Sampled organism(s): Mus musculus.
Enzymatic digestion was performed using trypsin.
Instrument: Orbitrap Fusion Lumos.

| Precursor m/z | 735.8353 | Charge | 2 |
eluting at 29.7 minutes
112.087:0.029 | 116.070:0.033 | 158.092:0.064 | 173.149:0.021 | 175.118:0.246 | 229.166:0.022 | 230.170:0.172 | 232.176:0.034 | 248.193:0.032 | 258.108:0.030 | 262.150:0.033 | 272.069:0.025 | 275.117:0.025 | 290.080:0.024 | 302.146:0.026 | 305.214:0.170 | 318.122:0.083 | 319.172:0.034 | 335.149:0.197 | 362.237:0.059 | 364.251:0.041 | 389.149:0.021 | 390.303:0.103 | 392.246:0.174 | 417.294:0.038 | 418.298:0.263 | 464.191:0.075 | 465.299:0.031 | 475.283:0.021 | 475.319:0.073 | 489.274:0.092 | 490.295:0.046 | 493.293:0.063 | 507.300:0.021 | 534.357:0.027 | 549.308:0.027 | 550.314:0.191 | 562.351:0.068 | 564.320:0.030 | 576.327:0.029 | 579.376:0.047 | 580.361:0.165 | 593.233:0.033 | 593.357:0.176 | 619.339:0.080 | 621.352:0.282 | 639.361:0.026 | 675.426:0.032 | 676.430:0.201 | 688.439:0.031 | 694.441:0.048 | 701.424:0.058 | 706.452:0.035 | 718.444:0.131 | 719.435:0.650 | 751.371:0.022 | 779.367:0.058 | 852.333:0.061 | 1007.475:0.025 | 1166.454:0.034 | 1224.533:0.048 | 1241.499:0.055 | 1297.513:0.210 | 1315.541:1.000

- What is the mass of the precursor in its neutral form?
  It is 1469.656 Da, since (m/z − 1.00728) × 2 gives that value.

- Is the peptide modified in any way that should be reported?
  Yes, specifically a TMTpro tag on the N-terminus, carbamidomethylation on C4 and carbamidomethylation on C8.

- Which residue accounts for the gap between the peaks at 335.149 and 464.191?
  Here the gap is 129.042, a match for glutamate (E) with its residue mass of 129.043.

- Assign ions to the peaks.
  y1 at 175.118 | y2 at 335.149 | y3 at 464.191 | y4 at 593.233 | y6 at 852.333 | b1 at 362.237 | b2 at 490.295 | b3 at 619.339 | b4 at 779.367 | b6 at 1007.475 | y1-NH3 at 158.092 | y2-NH3 at 318.122 | a4 at 751.371 | Imm-R-NH3 at 112.087 | intact tag at 305.214

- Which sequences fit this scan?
  [TMTpro]-GQEC[Carbamidomethyl]VEEC[Carbamidomethyl]R - almost certain